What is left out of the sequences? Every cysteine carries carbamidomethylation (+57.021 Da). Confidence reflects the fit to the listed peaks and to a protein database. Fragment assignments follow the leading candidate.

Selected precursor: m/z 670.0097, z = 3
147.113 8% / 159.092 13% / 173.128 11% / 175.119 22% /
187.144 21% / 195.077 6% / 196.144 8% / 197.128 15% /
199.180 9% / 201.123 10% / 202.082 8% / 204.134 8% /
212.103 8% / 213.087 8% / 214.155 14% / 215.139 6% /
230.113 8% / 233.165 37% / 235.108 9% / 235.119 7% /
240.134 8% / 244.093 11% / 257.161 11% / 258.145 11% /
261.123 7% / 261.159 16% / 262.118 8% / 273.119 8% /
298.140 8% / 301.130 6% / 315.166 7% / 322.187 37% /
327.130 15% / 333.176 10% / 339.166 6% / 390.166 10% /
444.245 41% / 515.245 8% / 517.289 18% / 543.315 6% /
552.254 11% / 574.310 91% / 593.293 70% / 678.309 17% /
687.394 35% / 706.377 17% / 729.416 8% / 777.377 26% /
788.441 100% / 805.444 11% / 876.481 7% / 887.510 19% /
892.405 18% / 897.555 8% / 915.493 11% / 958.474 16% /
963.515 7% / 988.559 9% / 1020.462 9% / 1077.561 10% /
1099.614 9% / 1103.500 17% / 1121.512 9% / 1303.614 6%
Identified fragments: 175.12 (y1 +R), 517.29 (y4 +GWV), 574.31 (y5 +G), 687.39 (y6 +I), 788.44 (y7 +T), 887.51 (y8 +V), 988.56 (y9 +T), 257.16 (b2 +KQ), 515.25 (b4 +EE), 678.31 (b5 +Y), 777.38 (b6 +V), 892.41 (b7 +D), 1020.46 (b8 +Q), 1121.51 (b9 +T), 240.13 (b2-NH3), 1103.50 (b9-H2O), 552.25 (b9-H2O^2), 1303.61 (b11-H2O), 173.13 (TV-CO internal), 187.14 (TI-CO internal), 197.13 (TI-H2O internal), 201.12 (TV internal), 212.10 (QT-H2O internal), 215.14 (TI internal), 230.11 (QT internal), 244.09 (DQ internal), 301.13 (GGW internal), 159.09 (imm. W)
Candidates:
* KQEEYVDQTVTIGGWVR (prob. 99%)
Precursor error: +0.6 ppm; Cleavages seen: 12 of 16; From protein: Asparagine--tRNA ligase (asnS, C7G8Y0); Residues: 12-28; Organism: Roseburia intestinalis; Neutral mass: 2007.007 Da
Looks chimeric with: IFNSAVIPYEGK (2+), giving 147.11 (y1), 204.13 (y2), 261.16 (b2), 333.18 (y3), 593.29 (y5), 706.38 (y6), 805.44 (y7), 876.48 (y8), 963.52 (y9), 1077.56 (y10)

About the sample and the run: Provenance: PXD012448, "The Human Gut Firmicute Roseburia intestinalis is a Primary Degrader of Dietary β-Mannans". Biological source: Roseburia intestinalis L1-82. Sample details: strain: L1-82; genome: PRJNA30005; medium: YCFA with 0.5% acetylated galactoglucomannan; time: mid-exponential phase. The proteins had been digested by trypsin. Fragmentation was carried out by HCD, with Q Exactive as the instrument.